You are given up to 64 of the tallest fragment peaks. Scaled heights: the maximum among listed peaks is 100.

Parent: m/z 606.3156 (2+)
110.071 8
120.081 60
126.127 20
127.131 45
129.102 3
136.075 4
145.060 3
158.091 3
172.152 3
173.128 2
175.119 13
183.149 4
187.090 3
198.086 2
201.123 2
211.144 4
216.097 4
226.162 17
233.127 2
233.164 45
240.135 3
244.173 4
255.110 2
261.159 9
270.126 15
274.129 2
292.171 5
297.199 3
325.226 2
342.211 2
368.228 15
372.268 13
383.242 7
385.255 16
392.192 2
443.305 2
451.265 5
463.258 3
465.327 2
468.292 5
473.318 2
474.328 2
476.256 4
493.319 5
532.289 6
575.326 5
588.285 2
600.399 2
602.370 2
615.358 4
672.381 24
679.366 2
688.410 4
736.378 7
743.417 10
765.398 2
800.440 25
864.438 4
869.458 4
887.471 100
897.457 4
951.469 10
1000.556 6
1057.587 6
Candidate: FLSGAGFM[Oxidation]PLR (very strong)
Modifications: oxidation on M8 | Elemental formula: C56H86N14O14S | Theoretical neutral mass: 1210.6169 Da | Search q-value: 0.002 | Organism: Actinosynnema pretiosum
Fragment matches:
110.071 8 ?
120.081 60 imm. F
126.127 20 ?
127.131 45 ?
129.102 3 ?
136.075 4 ?
145.060 3 ?
158.091 3 y(1)-NH3+
172.152 3 ?
173.128 2 ?
175.119 13 y(1)+
183.149 4 ?
187.090 3 ?
198.086 2 SGA-H2O internal
201.123 2 ?
211.144 4 ?
216.097 4 SGA internal
226.162 17 ?
233.127 2 ?
233.164 45 a(2)+
240.135 3 ?
244.173 4 ?
255.110 2 ?
261.159 9 b(2)+
270.126 15 ?
274.129 2 ?
292.171 5 ?
297.199 3 ?
325.226 2 ?
342.211 2 ?
368.228 15 y(3)-NH3+
372.268 13 ?
383.242 7 ?
385.255 16 y(3)+
392.192 2 ?
443.305 2 ?
451.265 5 ?
463.258 3 ?
465.327 2 ?
468.292 5 y(4)-CH4SO+
473.318 2 ?
474.328 2 ?
476.256 4 ?
493.319 5 ?
532.289 6 y(4)+
575.326 5 ?
588.285 2 ?
600.399 2 ?
602.370 2 ?
615.358 4 y(5)-CH4SO+
672.381 24 y(6)-CH4SO+
679.366 2 ?
688.410 4 ?
736.378 7 y(6)+
743.417 10 y(7)-CH4SO+
765.398 2 ?
800.440 25 y(8)-CH4SO+
864.438 4 y(8)+
869.458 4 ?
887.471 100 y(9)-CH4SO+
897.457 4 ?
951.469 10 y(9)+
1000.556 6 y(10)-CH4SO+
1057.587 6 ?

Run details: This one is from Actinosynnema pretiosum. The protein sample was treated with trypsin for digestion. Note that the data were acquired on Orbitrap Fusion Lumos with HCD fragmentation.